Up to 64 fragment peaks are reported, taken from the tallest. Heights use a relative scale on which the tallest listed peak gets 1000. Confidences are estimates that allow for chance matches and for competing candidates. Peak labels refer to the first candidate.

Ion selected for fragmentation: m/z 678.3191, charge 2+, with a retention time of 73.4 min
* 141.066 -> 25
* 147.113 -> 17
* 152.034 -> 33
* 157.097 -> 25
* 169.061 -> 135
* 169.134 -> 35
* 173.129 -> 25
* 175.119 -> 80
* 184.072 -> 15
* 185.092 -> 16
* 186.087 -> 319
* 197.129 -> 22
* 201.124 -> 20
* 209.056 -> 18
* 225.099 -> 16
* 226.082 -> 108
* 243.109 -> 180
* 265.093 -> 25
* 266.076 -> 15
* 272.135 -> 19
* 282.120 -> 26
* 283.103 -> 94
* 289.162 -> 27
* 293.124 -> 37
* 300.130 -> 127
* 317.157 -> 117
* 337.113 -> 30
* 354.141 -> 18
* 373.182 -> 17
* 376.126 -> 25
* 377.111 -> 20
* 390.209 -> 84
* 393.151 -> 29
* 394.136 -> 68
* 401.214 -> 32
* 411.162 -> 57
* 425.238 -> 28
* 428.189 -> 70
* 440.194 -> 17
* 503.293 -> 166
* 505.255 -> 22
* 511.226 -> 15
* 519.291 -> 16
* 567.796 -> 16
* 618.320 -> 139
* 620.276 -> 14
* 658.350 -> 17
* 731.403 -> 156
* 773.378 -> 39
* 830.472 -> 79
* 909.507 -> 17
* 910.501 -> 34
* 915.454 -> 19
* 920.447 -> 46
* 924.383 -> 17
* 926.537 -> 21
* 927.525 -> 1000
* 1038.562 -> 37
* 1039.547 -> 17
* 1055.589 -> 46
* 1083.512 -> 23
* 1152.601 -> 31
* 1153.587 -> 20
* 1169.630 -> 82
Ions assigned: y1 +R 175.119, y6 658.350, y7 +D 773.378, y8 +F 920.447, y9 +Y 1083.512, b2-H2O 141.066
Best hit: SANYFDSEVAPR, 90%
PTMs: none
Formula: C59H86N16O21
Precursor error: +6.1 ppm
Matched intensity: 6%
Neutral mass: 1354.624 Da
Residues the ladder does not order: S1-N3, S7-P11

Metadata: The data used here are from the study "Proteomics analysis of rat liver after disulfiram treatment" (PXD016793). This sample is of Rattus norvegicus origin. Experimental condition: strain: Sprague-Dawley; material: liver; treatment: disulfiram; dose: 100 mg/kg body weight; medium: standard diet; time: 12 weeks. The enzyme used for digestion was trypsin. Fragmentation by HCD; spectra measured on Q Exactive.